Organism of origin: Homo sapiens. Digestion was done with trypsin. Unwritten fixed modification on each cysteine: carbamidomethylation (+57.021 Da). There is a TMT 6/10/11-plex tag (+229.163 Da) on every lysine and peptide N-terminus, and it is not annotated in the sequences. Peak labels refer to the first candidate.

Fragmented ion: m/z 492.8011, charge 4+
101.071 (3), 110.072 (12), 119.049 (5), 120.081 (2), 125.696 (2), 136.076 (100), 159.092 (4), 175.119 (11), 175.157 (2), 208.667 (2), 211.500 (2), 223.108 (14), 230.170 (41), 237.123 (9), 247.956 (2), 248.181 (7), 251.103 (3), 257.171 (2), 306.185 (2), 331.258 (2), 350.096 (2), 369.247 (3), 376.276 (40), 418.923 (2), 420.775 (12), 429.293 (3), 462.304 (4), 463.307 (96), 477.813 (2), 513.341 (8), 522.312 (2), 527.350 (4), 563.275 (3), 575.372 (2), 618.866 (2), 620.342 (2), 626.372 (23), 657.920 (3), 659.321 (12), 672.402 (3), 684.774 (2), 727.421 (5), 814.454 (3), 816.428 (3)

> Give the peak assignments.
136.076 [imm Y]; 463.307 [y2+]; 230.170 [cleaved tag]; 376.276 [y1+]; 626.372 [y3+]; 223.108 [int(YS-CO)]; 420.775 [b3-NH3++]; 727.421 [y4+]; 527.350 [b5++]; 814.454 [y5+]; 251.103 [int(YS)]; 429.293 [b3++]; 477.813 [b4++]

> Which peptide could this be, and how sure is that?
RKNPVTSTYSK
Est. probability: 99%

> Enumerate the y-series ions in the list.
y1, y2, y3, y4 and y5.

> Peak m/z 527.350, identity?
The peak at m/z 527.350 comes from b5++, that is, the first 5 residues (RKNPV), charge 2+.

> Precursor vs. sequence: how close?
The theoretical m/z is 492.8016, which gives an error of -1.0 ppm.